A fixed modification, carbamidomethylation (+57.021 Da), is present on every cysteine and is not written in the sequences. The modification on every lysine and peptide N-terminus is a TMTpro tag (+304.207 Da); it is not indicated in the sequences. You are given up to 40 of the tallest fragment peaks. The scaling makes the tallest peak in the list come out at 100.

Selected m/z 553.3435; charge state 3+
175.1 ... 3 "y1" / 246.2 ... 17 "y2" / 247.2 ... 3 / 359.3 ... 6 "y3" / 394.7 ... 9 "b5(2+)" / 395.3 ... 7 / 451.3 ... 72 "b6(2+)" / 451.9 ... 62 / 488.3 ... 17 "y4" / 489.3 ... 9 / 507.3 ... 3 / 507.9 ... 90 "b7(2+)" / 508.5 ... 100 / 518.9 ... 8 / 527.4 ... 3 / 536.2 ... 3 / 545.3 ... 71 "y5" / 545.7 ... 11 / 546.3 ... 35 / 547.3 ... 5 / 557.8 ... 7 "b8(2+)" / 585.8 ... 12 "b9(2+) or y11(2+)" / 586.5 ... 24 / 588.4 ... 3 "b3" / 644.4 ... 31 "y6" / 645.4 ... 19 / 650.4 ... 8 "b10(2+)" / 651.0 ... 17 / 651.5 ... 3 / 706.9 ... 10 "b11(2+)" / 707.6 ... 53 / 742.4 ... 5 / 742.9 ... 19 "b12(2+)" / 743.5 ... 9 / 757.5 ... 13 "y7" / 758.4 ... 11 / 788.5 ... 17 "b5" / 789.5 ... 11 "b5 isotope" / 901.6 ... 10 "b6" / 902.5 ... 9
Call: ALVAEIIVGELAR (0.99)
Modified residues: only the fixed ones
Monoisotopic mass: 1657.0099 Da
From protein: HipA-like kinase domain-containing protein (KY5_6600, A0A291QJ90)
Order taken from the database: A1-V3, A4-E5

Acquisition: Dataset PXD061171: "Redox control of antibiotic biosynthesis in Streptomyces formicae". Origin (species): Streptomyces formicae. Conditions of this sample: material: whole-cell biomass; medium: SFM agar; time: 5 days growth. The peptides come from proteins digested with trypsin. The mass spectrometer used was Orbitrap Eclipse, with CID as the fragmentation method. Fragments were measured at unit resolution, so match them within 0.5 m/z.